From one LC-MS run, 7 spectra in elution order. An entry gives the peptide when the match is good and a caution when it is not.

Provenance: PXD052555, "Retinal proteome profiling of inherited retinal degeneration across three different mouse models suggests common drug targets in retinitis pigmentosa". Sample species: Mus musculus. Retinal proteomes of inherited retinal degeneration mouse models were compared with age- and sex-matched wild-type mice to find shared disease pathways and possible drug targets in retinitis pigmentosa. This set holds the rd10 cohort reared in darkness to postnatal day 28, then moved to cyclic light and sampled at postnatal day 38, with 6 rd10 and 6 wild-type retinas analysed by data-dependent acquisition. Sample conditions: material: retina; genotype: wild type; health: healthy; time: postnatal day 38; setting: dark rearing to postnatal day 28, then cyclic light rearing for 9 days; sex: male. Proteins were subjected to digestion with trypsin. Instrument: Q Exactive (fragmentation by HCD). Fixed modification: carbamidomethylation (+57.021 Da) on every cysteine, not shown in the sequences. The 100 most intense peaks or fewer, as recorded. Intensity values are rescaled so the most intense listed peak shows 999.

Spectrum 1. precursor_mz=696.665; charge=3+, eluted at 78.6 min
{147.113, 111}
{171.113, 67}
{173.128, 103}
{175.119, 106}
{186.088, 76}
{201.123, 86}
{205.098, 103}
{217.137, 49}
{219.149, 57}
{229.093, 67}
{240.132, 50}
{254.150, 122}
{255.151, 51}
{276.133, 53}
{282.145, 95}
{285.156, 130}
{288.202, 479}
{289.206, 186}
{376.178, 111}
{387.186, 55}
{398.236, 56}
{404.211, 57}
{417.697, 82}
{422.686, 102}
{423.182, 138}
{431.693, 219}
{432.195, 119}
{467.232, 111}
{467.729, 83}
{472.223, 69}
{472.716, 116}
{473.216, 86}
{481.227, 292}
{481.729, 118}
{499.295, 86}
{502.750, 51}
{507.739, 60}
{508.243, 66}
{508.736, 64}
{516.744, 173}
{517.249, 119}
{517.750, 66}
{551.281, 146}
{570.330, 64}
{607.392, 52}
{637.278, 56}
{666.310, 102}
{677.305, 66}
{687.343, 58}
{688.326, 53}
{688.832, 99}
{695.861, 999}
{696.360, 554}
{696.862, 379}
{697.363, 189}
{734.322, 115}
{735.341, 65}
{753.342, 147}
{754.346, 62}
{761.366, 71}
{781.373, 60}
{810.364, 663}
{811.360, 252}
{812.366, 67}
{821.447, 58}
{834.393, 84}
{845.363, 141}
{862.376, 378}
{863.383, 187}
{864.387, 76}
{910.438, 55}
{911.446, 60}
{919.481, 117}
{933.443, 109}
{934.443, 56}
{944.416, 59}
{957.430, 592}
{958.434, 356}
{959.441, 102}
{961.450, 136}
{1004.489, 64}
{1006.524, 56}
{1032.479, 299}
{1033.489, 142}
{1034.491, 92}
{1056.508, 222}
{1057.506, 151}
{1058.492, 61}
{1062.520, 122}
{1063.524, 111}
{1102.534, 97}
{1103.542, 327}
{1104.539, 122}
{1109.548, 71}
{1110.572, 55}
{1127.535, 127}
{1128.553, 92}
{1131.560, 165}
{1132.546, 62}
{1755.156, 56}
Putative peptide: QNRYDGQVAVFGSDFQEK
Reliability: near certain
Assigned peaks:
y1 147.113
y3 404.211
y4 551.281
y5 666.310
y6 753.342
y7 810.364
y8 957.430
y9 1056.508
y10 1127.535
b5 677.305
b6 734.322
b7 862.376
b7^2 431.693
b8 961.450
b8^2 481.227
b9 1032.479
b9^2 516.744
b10 1131.560
y3-NH3 387.186
y6-H2O 735.341
b7-NH3 845.363
b7-H2O^2 422.686
b7-NH3^2 423.182
b8-NH3 944.416
b8-H2O^2 472.223
b8-NH3^2 472.716
b9-H2O^2 507.739
b9-NH3^2 508.243
a9 1004.489
int. VA 171.113
int. GQ 186.088
int. FG 205.098
int. FQ 276.133
int. GQV 285.156
b7^2 M+1 432.195
b8-NH3^2 M+1 473.216
b8^2 M+1 481.729
b9^2 M+1 517.249
b9^2 M+2 517.750
y6 M+1 754.346
b7 M+1 863.383
b7 M+2 864.387
y8 M+1 958.434
y8 M+2 959.441
b9 M+1 1033.489
b9 M+2 1034.491
y9 M+1 1057.506

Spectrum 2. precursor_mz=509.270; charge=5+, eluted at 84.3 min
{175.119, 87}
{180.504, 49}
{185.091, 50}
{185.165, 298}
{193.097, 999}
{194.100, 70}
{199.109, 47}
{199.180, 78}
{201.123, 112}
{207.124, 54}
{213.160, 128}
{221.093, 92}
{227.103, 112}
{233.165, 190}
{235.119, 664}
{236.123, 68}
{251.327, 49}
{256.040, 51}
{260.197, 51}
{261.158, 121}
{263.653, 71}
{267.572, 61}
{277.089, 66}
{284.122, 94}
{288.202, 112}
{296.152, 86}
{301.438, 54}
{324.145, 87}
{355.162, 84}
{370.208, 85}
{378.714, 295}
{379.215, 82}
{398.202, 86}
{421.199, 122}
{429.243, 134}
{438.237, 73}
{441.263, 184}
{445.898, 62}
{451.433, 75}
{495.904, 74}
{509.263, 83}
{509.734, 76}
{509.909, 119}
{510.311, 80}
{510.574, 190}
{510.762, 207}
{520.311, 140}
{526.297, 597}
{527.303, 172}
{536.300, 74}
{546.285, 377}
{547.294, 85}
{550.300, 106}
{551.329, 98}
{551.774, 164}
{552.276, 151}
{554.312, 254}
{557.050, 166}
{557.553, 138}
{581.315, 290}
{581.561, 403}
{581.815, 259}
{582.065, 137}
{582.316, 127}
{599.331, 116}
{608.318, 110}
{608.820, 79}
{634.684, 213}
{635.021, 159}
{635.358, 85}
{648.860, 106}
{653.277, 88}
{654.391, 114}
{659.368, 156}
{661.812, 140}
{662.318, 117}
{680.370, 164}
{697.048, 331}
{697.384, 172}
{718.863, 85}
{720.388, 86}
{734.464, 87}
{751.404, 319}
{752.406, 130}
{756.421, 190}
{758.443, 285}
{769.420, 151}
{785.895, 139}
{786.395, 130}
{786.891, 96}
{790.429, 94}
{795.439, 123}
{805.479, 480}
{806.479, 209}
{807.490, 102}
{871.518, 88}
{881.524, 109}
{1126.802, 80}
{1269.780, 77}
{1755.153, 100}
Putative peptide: GYPHWPARIDELPEGAVKPPANK
Reliability: very likely
Assigned peaks:
y2 261.158
y4 429.243
y5 526.297
y5^2 263.653
y6 654.391
y9 881.524
y9^2 441.263
y11^2 554.312
y18^3 634.684
b2 221.093
b11^2 661.812
a2 193.097
int. PEG 284.122
int. PEGA 355.162
int. PHW 421.199
a2 M+1 194.100
y5 M+1 527.303
y18^3 M+1 635.021
y18^3 M+2 635.358
b11^2 M+1 662.318
Looks chimeric with: EVARLEAPLEELR, 3+, precursor 508.95. Ions: y1 175.119, y2 288.202, y4 546.285, y5 659.368, y6 756.421, b7 769.420

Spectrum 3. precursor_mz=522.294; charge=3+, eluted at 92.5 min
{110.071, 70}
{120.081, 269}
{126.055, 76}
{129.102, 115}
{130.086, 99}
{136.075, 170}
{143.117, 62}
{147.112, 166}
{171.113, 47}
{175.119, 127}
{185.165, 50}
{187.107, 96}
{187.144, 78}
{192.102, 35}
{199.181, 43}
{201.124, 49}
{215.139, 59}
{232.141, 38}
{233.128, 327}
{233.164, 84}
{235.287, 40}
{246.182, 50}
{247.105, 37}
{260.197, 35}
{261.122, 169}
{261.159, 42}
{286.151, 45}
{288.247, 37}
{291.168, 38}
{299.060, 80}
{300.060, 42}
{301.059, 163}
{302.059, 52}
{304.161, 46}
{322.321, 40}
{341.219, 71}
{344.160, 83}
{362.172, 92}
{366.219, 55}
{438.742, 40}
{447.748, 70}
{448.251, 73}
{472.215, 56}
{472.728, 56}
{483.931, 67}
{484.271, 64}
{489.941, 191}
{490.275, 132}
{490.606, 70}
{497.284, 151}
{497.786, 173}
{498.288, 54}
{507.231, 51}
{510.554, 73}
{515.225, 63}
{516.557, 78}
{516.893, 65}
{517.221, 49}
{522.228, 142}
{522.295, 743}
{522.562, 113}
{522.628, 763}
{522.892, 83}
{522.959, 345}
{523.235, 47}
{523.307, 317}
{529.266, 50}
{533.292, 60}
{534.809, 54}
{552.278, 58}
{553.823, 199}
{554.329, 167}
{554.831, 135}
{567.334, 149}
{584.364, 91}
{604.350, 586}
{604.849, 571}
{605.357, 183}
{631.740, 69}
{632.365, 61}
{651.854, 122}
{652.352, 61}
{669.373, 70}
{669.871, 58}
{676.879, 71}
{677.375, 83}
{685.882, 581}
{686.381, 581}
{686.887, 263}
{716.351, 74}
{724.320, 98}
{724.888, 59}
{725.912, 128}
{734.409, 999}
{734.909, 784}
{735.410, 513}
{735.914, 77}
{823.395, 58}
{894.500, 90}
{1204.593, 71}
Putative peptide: PPYTIVYFPVRGR
Reliability: near certain
Assigned peaks:
y1 175.119
y2 232.141
y5 584.364
y6^2 366.219
y7 894.500
y7^2 447.748
y8^2 497.284
y9^2 553.823
y10^2 604.350
y11^2 685.882
y12^2 734.409
y12^3 489.941
y5-NH3 567.334
y11-H2O^2 676.879
y11-NH3^2 677.375
precursor^3 522.295
int. TI-CO 187.144
int. TI 215.139
int. PY-CO 233.128
int. PY 261.122
int. PYT-H2O 344.160
int. PYT 362.172
F immonium 120.081
Y immonium 136.075
y7^2 M+1 448.251
y12^3 M+1 490.275
y12^3 M+2 490.606
y8^2 M+1 497.786
y8^2 M+2 498.288
precursor^3 M+1 522.628
precursor^3 M+2 522.959
y9^2 M+1 554.329
y9^2 M+2 554.831
y10^2 M+1 604.849
y10^2 M+2 605.357
y11^2 M+1 686.381
y11^2 M+2 686.887
y12^2 M+1 734.909
y12^2 M+2 735.410
y12^2 M+3 735.914

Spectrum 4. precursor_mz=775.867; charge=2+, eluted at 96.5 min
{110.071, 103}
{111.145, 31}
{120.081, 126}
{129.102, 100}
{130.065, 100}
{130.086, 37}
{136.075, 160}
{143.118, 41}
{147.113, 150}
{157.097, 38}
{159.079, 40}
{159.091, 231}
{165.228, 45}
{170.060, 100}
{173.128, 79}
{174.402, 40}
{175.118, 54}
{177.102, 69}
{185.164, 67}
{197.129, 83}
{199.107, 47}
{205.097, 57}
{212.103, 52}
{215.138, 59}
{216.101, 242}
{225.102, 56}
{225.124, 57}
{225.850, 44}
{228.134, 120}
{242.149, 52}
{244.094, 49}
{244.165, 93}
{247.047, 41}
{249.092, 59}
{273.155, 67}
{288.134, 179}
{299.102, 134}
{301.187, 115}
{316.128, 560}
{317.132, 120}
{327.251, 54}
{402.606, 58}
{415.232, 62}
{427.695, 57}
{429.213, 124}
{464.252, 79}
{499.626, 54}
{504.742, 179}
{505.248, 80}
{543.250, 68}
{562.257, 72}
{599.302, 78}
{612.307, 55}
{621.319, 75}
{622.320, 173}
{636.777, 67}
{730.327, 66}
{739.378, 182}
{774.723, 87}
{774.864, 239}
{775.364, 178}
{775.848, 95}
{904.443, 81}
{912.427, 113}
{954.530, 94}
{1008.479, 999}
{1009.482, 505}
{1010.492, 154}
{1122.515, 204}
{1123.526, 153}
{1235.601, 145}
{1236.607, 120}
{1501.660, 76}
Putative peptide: WELNPGDGAFYGPK
Reliability: near certain
Assigned peaks:
y1 147.113
y2 244.165
y3 301.187
y4 464.252
y7 739.378
y10 1008.479
y10^2 504.742
y11 1122.515
y12 1235.601
b2 316.128
b3 429.213
b4 543.250
y1-H2O 129.102
y1-NH3 130.086
a2 288.134
int. NP 212.103
int. LN 228.134
int. DGA 244.094
F immonium 120.081
Y immonium 136.075
W immonium 159.091
b2 M+1 317.132
y10^2 M+1 505.248
y10 M+1 1009.482
y10 M+2 1010.492
y11 M+1 1123.526
y12 M+1 1236.607

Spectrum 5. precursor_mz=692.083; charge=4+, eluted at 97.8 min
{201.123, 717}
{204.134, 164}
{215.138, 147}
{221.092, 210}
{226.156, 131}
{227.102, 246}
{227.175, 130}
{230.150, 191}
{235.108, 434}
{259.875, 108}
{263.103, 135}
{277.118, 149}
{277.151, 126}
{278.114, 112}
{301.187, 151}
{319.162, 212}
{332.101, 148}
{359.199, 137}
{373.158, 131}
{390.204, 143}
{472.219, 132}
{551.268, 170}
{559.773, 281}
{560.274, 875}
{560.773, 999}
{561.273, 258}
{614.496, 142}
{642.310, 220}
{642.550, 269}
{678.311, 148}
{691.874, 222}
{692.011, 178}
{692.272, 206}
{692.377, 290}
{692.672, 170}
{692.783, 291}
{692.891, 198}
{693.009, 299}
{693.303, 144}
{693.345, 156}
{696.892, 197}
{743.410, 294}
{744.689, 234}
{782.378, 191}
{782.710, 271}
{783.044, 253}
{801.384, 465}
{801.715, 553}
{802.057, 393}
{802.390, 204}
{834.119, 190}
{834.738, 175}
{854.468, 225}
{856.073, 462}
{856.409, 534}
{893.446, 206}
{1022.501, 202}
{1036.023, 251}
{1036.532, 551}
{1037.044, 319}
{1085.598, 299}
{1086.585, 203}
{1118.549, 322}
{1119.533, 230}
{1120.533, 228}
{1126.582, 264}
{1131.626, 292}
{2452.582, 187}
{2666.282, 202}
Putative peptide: TVYGGGCSEM[Oxidation]LMAHAVTQLANRTPGK
Reliability: very likely
Other candidates: TVYGGGCSEMLM[Oxidation]AHAVTQLANRTPGK (long shot)
Assigned peaks under the best match:
y2 204.134
y3 301.187
y7 743.410
y10 1085.598
y13^2 696.892
y16^2 854.468
y19^2 1036.023
y22^3 782.378
y23^3 801.384
b2 201.123
int. YGG 278.114
int. GGGC 332.101
y22^3 M+1 782.710
y22^3 M+2 783.044
y23^3 M+1 801.715
y19^2 M+1 1036.532

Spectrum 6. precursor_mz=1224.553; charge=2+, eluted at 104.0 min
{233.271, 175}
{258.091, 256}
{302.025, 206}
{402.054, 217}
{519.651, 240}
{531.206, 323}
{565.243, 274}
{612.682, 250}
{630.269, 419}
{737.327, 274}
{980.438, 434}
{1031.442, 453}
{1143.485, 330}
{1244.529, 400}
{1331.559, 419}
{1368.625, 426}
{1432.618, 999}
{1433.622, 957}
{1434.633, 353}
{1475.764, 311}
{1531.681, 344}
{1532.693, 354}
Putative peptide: LVSSPCCIVTSTYGWTANM[Oxidation]ER
Reliability: very likely
Assigned peaks:
y4 565.243
y6 737.327
y8 980.438
y9 1143.485
y10 1244.529
y11 1331.559
y12 1432.618
y13 1531.681
y17^2 1031.442
int. PC 258.091
int. PCCI 531.206
int. PCCIV 630.269
y12 M+1 1433.622
y12 M+2 1434.633
y13 M+1 1532.693

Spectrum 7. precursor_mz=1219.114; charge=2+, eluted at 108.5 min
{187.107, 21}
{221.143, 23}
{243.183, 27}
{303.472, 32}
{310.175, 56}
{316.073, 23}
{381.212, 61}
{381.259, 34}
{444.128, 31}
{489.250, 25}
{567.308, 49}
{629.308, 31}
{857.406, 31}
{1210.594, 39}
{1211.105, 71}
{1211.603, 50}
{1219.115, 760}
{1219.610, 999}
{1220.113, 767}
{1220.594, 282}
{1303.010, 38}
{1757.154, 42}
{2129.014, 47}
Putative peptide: SVTEQGAELSNEERNLLSVAYK
Reliability: toss-up
Assigned peaks:
y2 310.175
y3 381.212
y5 567.308
b2 187.107
precursor-NH3^2 1210.594
precursor^2 1219.115
precursor-NH3^2 M+1 1211.105
precursor-NH3^2 M+2 1211.603
precursor^2 M+1 1219.610
precursor^2 M+2 1220.113